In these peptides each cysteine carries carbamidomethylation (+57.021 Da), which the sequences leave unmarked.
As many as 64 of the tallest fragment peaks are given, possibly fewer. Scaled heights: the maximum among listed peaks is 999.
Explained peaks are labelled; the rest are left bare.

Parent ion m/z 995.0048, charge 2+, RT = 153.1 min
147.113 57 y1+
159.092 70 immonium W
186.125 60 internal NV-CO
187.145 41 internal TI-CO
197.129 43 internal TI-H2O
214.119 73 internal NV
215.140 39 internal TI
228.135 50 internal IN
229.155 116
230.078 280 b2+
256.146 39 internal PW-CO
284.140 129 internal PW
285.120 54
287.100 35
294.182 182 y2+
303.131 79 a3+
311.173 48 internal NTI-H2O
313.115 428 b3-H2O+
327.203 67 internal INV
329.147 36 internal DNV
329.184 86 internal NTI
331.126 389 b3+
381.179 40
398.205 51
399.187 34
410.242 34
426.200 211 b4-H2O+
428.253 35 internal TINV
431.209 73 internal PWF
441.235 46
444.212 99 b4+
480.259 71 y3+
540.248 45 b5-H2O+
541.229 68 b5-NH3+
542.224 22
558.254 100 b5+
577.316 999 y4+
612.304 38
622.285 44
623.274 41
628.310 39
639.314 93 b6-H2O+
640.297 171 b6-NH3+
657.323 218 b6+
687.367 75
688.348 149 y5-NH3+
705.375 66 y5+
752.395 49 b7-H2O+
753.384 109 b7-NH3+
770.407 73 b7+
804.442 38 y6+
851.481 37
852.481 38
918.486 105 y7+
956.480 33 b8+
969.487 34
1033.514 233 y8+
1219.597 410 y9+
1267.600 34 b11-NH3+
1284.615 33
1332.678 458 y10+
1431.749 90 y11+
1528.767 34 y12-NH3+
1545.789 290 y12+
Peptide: DNTINVLWDNVQPWFK
Conf.: very high, 99%
Next best: none
PTMs: none | Error: +8.0 ppm | Share of listed intensity explained: 89% | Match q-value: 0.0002 | From protein: Metalloendopeptidase (NEMVEDRAFT_v1g98917, A7RZN5) | Position in protein: 94-109

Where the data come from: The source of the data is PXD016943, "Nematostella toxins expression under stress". Sample: Nematostella vectensis. The protease used was trypsin. The mass spectrometer used was Q Exactive, with HCD as the fragmentation method.